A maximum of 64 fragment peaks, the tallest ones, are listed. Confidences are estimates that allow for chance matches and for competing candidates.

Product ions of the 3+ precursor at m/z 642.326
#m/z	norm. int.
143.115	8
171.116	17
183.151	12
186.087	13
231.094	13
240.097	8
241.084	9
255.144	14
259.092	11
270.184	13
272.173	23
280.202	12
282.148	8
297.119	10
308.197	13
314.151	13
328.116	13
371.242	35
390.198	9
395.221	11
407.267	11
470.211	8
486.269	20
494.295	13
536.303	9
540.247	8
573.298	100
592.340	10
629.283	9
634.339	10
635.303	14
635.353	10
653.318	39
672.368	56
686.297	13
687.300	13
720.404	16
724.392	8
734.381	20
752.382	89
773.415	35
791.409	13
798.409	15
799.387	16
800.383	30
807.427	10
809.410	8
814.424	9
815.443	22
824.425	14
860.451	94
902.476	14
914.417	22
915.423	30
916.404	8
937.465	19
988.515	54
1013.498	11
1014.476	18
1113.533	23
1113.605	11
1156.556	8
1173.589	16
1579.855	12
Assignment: EESPPLVGQQSTVSDVPR
Reliability: confident
Modifications: none | Monoisotopic mass: 1923.9538 Da | Matched intensity: 62% | Measured neutral mass: 1923.956 Da
Peaks accounted for: 186.087: GQ internal; 231.094: a2; 241.084: b2-H2O; 255.144: y2-NH3; 259.092: b2; 270.184: LVG internal; 272.173: y2; 282.148: SPP internal; 308.197: PPL internal; 328.116: b3-H2O; 371.242: y3; 407.267: PPLV internal; 486.269: y4; 573.298: y5; 635.303: b6-H2O; 653.318: b6; 672.368: y6; 724.392: a7; 734.381: b7-H2O; 752.382: b7; 773.415: y7; 791.409: b8-H2O; 809.410: b8; 860.451: y8; 937.465: b9; 988.515: y9; 1156.556: y11-NH3; 1173.589: y11; 1579.855: y15

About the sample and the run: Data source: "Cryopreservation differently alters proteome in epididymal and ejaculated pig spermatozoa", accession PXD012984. Derived from Sus scrofa domesticus. Recorded for this sample: material: spermatozoa. Digest: trypsin. The mass spectrometer was TripleTOF 5600.